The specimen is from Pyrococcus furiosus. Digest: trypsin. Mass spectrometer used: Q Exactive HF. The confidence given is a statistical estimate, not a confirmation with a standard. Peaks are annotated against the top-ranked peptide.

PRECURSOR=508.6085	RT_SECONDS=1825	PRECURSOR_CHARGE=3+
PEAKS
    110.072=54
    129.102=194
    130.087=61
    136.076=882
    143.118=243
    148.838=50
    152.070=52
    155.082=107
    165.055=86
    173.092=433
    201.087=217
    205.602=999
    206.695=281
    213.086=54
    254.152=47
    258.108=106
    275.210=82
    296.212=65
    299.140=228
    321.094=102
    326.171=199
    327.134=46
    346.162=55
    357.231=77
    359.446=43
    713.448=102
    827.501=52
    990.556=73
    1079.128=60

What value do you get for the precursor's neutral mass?
1522.804 Da, found by subtracting 1.00728 from the m/z and multiplying the difference by 3.

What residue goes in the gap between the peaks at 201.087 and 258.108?
Observed 57.021, residue mass 57.021, matched to glycine (G).

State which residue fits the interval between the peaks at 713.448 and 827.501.
Observed difference: 114.053. Matching residue: asparagine (N). Residue mass: 114.043.

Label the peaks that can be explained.
275.210 y2 +KK, 713.448 y6, 357.231 y6²⁺, 827.501 y7 +N, 990.556 y8 +Y, 201.087 b2 +AE, 258.108 b3 +G, 129.102 y1-H2O, 130.087 y1-NH3, 173.092 a2, 213.086 internal PD, 299.140 internal YY-CO, 326.171 internal PDI, 327.134 internal YY, 136.076 imm Y

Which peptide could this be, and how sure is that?
AEGIYYNPDIIKK, very strong

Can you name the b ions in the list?
b2 and b3.